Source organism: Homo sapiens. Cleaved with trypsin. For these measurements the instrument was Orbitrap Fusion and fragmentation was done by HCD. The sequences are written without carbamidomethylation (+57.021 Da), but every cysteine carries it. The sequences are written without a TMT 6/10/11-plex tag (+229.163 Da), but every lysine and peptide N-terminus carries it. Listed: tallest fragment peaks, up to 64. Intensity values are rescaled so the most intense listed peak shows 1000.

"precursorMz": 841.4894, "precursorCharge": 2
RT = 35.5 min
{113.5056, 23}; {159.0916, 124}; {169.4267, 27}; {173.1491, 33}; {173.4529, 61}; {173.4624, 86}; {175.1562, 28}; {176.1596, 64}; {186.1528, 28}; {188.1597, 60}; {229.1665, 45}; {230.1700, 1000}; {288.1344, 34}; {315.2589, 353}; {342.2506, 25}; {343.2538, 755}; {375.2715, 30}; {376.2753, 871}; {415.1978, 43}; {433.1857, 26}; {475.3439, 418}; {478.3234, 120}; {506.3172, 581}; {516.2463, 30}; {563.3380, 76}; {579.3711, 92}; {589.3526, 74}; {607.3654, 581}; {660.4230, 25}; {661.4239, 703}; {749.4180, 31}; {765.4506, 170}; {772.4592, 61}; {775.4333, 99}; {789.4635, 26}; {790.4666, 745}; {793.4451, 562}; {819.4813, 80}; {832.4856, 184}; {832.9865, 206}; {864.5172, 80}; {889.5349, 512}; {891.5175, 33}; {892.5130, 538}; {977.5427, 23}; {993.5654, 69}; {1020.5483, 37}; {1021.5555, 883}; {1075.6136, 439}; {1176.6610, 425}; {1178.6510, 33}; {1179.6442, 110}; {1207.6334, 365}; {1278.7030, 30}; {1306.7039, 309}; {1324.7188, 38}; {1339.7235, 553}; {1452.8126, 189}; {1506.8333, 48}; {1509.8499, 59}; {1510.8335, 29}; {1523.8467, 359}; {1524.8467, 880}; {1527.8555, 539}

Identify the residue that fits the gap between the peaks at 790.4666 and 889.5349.
The spacing of 99.0683 matches valine (V), whose residue mass is 99.0684.

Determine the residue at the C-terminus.
K (lysine).

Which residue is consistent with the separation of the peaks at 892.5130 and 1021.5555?
The two peaks differ by 129.0425; this matches glutamate (E), residue mass 129.0426.

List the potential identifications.
LYTWVEWVK
Reliability: high

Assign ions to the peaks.
159.09 = Imm-W | 230.17 = tag ion | 288.13 = TW internal | 315.26 = a1 | 343.25 = b1 | 376.28 = y1 | 415.20 = WVE internal | 475.34 = y2 | 478.32 = a2 | 506.32 = b2 | 516.25 = TWVE internal | 579.37 = a3 | 589.35 = b3-H2O | 607.37 = b3 | 661.42 = y3 | 765.45 = a4 | 772.46 = y4-H2O | 775.43 = b4-H2O | 790.47 = y4 | 793.45 = b4 | 832.49 = prec-H2O²⁺ | 832.99 = prec-H2O²⁺ iso1 | 864.52 = a5 | 889.53 = y5 | 892.51 = b5 | 993.57 = a6 | 1021.56 = b6 | 1075.61 = y6 | 1176.66 = y7 | 1179.64 = a7 | 1207.63 = b7 | 1278.70 = a8 | 1306.70 = b8 | 1339.72 = y8

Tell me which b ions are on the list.
b1, b2, b3, b4, b5, b6, b7 and b8.

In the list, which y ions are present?
y1, y2, y3, y4, y5, y6, y7 and y8.